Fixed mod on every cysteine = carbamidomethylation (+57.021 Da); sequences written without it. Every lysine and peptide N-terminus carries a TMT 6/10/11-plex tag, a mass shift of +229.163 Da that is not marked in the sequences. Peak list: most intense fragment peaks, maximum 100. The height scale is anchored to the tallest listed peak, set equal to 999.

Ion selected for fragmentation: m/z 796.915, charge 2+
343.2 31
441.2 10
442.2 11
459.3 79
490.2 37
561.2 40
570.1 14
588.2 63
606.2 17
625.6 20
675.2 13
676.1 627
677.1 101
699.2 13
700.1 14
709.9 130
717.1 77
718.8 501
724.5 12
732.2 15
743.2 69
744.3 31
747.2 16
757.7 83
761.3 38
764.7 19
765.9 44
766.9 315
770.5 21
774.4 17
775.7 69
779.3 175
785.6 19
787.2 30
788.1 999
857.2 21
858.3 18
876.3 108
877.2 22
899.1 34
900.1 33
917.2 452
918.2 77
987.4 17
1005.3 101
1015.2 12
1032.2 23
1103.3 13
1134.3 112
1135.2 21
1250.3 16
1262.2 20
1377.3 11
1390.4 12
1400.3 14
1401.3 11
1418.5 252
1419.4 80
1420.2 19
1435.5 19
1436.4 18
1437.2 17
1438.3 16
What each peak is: 588.2 [y4], 717.1 [y5], 917.2 [y7], 1032.2 [y8], 625.6 [y10^2], 343.2 [b1], 490.2 [b2], 561.2 [b3], 676.1 [b4], 876.3 [b6], 1005.3 [b7], 1134.3 [b8], 1262.2 [b9], 1418.5 [b10], 709.9 [b10^2], 899.1 [y7-18], 788.1 [precursor-18^2], 677.1 [b4 isotope], 877.2 [b6 isotope], 918.2 [y7 isotope], 1135.2 [b8 isotope], 1419.4 [b10 isotope]
Ranked matches:
1) LFADAEEEQRR	near certain
Mods: only the fixed ones
Elemental formula: C65[13C]4H110N19[15N]O23
Theoretical neutral mass: 1591.8157 Da
Explained intensity: 64%
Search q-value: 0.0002
Taxon: Mus musculus

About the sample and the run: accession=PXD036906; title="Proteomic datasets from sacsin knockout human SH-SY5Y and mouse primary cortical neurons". The biological source of the sample is Mus musculus. Digestion: trypsin. Which fragmentation method? CID. Expect fragment mass errors of up to 0.5 m/z.